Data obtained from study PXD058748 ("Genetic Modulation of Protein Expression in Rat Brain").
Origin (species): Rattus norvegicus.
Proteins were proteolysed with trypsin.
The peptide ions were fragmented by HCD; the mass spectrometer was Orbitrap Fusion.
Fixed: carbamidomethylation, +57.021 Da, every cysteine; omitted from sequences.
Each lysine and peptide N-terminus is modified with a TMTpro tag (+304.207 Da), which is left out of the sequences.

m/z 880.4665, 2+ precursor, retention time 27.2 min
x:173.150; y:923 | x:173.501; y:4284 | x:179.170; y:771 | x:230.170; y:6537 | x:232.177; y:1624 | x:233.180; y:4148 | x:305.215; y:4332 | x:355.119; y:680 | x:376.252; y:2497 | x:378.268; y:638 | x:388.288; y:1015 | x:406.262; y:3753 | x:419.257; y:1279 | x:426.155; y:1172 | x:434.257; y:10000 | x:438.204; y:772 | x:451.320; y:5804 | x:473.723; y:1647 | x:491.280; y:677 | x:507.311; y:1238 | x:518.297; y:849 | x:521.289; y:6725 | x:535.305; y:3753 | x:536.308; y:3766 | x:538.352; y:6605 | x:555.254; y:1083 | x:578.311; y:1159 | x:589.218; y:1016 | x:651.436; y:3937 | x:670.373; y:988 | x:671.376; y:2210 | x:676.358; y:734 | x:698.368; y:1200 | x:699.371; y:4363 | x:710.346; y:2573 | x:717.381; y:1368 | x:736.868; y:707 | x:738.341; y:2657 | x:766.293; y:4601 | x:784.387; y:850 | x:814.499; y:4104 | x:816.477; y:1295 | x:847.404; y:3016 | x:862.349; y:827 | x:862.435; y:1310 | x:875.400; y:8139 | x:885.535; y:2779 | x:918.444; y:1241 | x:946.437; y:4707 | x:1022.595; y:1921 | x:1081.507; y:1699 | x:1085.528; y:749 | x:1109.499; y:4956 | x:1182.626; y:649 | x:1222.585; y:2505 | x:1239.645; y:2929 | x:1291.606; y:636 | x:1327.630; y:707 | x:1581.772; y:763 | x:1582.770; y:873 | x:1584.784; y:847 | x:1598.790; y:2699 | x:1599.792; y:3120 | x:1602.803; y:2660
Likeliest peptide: TDGCHAYLSK
Assignment confidence: high
Elemental formula: C64[13C]14H124N16[15N]4O23S; Calculated mass: 1758.9220 Da; Share of listed intensity explained: 52%; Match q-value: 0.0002; Protein: Adenylyl cyclase-associated protein 1 (Cap1, Q08163); Residues: 412-421; Organism: Rattus norvegicus
Peak annotations:
ion	m/z
b5	875.400
b2	521.289
y2	538.352
y1	451.320
b7	1109.499
b6	946.437
tag ion	305.215
y4	814.499
y3	651.436
b1	406.262
a5	847.404
y8	1239.645
y5	885.535
b4	738.341
a4	710.346
b8	1222.585
y6	1022.595
a7	1081.507
b6²⁺	473.723
a6	918.444
GCHA internal	426.155
b3	578.311
b7²⁺	555.254
b5²⁺	438.204
GCH internal	355.119
y7	1182.626
a1	378.268
b9-H2O	1291.606